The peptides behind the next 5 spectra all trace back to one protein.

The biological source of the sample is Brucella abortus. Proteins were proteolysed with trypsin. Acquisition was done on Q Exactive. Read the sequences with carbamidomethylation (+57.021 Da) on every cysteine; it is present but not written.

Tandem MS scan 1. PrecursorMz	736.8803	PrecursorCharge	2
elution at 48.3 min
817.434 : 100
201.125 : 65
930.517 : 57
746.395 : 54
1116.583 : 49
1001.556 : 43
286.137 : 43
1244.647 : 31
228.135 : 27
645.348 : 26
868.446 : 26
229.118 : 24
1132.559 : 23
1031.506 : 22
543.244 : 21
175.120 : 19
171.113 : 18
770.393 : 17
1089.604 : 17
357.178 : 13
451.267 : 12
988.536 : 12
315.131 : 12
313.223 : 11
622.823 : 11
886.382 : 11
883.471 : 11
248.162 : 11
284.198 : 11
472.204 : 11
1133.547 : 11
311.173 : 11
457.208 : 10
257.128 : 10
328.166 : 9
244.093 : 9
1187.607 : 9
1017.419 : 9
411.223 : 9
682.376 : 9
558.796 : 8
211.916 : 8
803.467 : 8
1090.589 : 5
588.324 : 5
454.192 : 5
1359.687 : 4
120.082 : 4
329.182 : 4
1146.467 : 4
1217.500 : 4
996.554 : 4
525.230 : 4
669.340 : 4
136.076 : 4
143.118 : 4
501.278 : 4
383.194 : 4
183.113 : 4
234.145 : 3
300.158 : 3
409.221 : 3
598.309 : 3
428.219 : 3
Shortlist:
1. DLGADALATGHYIR, 99%
Labelled peaks:
136.076,Imm-Y
143.118,internal LG-28
171.113,internal LG
175.120,y1
201.125,a2
229.118,b2
244.093,internal GAD
286.137,b3
300.158,internal DAL
315.131,internal GADA
329.182,a4
357.178,b4
409.221,y7^2
451.267,y3
454.192,b5-18
472.204,b5
501.278,y9^2
525.230,b6-18
543.244,b6
558.796,y10^2
588.324,y4
622.823,y12^2
645.348,y5
746.395,y6
817.434,y7
930.517,y8
1001.556,y9
1116.583,y10
1187.607,y11
1244.647,y12

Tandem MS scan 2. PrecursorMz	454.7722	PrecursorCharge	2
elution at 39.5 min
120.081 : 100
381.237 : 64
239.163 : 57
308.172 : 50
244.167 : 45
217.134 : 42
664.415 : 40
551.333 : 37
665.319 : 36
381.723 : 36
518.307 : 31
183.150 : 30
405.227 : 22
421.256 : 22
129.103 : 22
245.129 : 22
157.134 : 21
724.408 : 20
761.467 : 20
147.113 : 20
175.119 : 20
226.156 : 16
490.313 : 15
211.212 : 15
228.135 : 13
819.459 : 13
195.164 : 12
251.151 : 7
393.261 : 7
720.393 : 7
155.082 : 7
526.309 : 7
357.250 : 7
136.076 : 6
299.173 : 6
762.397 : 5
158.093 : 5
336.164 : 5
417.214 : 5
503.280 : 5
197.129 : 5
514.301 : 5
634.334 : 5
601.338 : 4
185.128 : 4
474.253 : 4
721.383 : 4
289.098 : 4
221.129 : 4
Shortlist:
1. FPLGHLPK, 99%
Labelled peaks:
120.081,Imm-F
129.103,y1-18
147.113,y1
217.134,a2
226.156,y2-18
244.167,y2
245.129,b2
251.151,internal HL
308.172,internal LGH
357.250,y3
381.237,y7^2
381.723,b7^2
405.227,internal PLGH
421.256,internal LGHL
518.307,internal PLGHL
551.333,y5
664.415,y6
761.467,y7

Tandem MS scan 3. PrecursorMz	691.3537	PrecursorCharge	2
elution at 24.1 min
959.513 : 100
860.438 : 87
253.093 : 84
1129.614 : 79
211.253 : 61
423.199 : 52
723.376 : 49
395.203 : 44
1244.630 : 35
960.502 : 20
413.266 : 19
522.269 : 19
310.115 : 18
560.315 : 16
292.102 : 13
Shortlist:
1. HDGIVHYTVGQR, 99%
Labelled peaks:
253.093,b2
292.102,b3-18
310.115,b3
395.203,a4
423.199,b4
522.269,b5
560.315,y5
723.376,y6
860.438,y7
959.513,y8
1129.614,y10
1244.630,y11

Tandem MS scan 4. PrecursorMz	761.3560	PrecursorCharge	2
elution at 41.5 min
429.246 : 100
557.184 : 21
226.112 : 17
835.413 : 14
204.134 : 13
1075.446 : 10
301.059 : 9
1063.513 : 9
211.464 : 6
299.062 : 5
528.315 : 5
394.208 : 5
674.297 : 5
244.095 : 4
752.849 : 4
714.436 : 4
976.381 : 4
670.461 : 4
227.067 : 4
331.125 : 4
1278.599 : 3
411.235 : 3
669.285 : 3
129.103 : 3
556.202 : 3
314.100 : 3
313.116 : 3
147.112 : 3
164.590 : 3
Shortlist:
1. QDSQDICFVPQGK, 99%
Labelled peaks:
129.103,y1-18
147.112,y1
204.134,y2
227.067,b2-17
244.095,b2
313.116,b3-18
314.100,b3-17
331.125,b3
411.235,y4-18
429.246,y4
528.315,y5
556.202,b5-18
557.184,b5-17
669.285,b6-18
752.849,parent-17^2
835.413,y7
976.381,b8-18
1063.513,y9
1075.446,b9-18
1278.599,y11

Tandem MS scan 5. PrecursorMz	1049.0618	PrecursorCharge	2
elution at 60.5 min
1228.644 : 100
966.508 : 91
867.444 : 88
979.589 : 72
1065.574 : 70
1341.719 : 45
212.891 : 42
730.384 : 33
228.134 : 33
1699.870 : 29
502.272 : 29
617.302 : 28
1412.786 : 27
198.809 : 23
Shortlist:
1. GIGVATGEALYVVHLDAANAR, 99%
Labelled peaks:
228.134,b3
502.272,y5
617.302,y6
730.384,y7
867.444,y8
966.508,y9
1065.574,y10
1228.644,y11
1341.719,y12
1412.786,y13
1699.870,y16

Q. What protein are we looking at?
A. tRNA-specific 2-thiouridylase MnmA (mnmA, Q57BT1).

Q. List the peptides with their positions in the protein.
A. DLGADALATGHYIR (129-142), FPLGHLPK (179-186), QDSQDICFVPQGK (204-216), HDGIVHYTVGQR (245-256), GIGVATGEALYVVHLDAANAR (258-278).

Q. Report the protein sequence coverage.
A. 68 of the 398 residues, or 17%.